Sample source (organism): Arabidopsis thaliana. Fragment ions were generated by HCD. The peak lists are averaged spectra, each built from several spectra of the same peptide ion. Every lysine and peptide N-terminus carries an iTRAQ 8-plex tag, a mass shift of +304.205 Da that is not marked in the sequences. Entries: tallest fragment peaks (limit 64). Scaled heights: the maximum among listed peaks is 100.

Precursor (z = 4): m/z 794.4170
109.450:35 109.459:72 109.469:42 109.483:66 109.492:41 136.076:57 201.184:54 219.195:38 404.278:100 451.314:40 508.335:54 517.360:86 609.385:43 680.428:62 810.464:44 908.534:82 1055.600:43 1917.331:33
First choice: VLYEVFPMSFLM[Oxidation]EQAGGQAFTGK
How sure: 45%
Other possibilities: VLYEVFPM[Oxidation]SFLMEQAGGQAFTGK, probability 45%
Taxon: Arabidopsis thaliana
Matched peaks, taking the likeliest candidate:
ion	m/z
imm Y	136.076
b1	404.278
y1	451.314
y2	508.335
b2	517.360
y3	609.385
b3	680.428
y5-NH3	810.464
b5	908.534
b6	1055.600